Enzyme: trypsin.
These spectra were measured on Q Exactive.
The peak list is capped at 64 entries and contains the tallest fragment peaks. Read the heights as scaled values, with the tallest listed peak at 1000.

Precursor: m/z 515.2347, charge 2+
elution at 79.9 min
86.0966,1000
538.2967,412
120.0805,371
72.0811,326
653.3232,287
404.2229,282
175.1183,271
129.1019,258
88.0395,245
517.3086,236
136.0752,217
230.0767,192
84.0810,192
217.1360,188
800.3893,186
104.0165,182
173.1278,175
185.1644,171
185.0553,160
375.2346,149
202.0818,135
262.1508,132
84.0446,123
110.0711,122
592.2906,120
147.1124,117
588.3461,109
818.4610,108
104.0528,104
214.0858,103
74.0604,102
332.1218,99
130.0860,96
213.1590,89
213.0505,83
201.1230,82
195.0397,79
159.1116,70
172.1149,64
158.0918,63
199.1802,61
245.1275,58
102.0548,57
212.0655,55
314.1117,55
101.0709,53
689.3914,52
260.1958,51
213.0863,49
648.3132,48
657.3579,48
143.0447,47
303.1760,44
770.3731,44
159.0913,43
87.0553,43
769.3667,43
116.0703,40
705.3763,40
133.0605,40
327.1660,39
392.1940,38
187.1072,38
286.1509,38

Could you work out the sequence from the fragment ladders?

The precursor has m/z 515.2347 and charge 2+, which gives a neutral mass of 1028.455 Da.

y ladder, read from the C-terminal end, beginning with water plus a proton (19.018):
y1 175.1183: +156.1005 = R
y2 262.1508: +87.0325 = S
y3 375.2346: +113.0838 = L/I
y4 538.2967: +163.0621 = Y
y5 653.3232: +115.0265 = D
y6 800.3893: +147.0661 = F
Step from the final y ion to the whole peptide (MH+): 229.07 = perhaps D + N (order unknown)

The steps fix [229.07 Da]FDYLSR, where a mass stands for residues that they leave open. Read L as L or I.

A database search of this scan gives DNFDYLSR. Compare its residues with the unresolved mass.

DN weighs 229.070, for the gap of 229.07.
Whole peptide: calculated 1028.456 Da, measured 1028.455.

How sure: 99%
Assignments: 86.0966 (L/I immonium), 87.0553 (N immonium), 88.0395 (a(1)), 120.0805 (F immonium), 136.0752 (Y immonium), 158.0918 (y(1)-NH3), 173.1278 (LS-CO internal), 175.1183 (y(1)), 201.1230 (LS internal), 202.0818 (a(2)), 212.0655 (b(2)-H2O), 213.0505 (b(2)-NH3), 230.0767 (b(2)), 262.1508 (y(2)), 327.1660 (y(5)^2), 375.2346 (y(3)), 538.2967 (y(4)), 653.3232 (y(5)), 800.3893 (y(6))